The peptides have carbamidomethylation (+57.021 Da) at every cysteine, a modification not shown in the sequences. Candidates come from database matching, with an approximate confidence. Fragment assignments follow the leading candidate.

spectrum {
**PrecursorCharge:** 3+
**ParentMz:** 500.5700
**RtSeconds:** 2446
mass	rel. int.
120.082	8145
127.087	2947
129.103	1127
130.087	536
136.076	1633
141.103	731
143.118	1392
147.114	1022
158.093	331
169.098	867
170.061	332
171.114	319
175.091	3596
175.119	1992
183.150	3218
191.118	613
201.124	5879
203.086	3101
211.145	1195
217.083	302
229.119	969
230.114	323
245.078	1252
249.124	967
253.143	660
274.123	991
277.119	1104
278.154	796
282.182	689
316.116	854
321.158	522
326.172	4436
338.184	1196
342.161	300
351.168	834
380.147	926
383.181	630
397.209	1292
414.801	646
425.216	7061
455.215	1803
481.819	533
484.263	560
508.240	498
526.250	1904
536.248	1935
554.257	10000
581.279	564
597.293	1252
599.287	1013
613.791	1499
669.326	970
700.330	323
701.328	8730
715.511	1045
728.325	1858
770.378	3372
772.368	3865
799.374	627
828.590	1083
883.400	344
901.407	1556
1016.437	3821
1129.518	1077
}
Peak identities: 120.082 is imm F | 136.076 is imm Y | 141.103 is internal AP-CO | 158.093 is y1-NH3 | 169.098 is internal AP | 175.091 is a2 | 175.119 is y1 | 183.150 is internal PI-CO | 201.124 is internal ID-CO | 203.086 is b2 | 211.145 is internal PI | 217.083 is internal ES | 229.119 is internal ID | 245.078 is internal DE | 249.124 is internal FE-CO | 274.123 is b3 | 277.119 is internal FE | 282.182 is internal API | 316.116 is internal DEA | 321.158 is y2-NH3 | 326.172 is internal PID | 338.184 is y2 | 342.161 is y5-H2O^2 | 351.168 is y5^2 | 380.147 is internal ESY | 397.209 is internal APID | 425.216 is y3 | 455.215 is internal PIDE | 484.263 is b5 | 526.250 is internal PIDEA | 536.248 is y4-H2O | 554.257 is y4 | 581.279 is b6-H2O | 599.287 is b6 | 613.791 is y10^2 | 701.328 is y5 | 728.325 is b7 | 772.368 is y6 | 799.374 is b8 | 883.400 is y7-H2O | 901.407 is y7 | 1016.437 is y8 | 1129.518 is y9
ID: AMAPIDEAFESYR (0.99)
Mods: none | Formula: C66H98N16O22S | Backbone bonds with an ion: 11 of 12 | Protein match: E3 ubiquitin-protein ligase TRIM4 (TRIM4, Q9C037) | Protein positions: 119-131 | Order not shown by the fragments: A1-M2

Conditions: Sample origin: Homo sapiens. Fragmentation mode: HCD.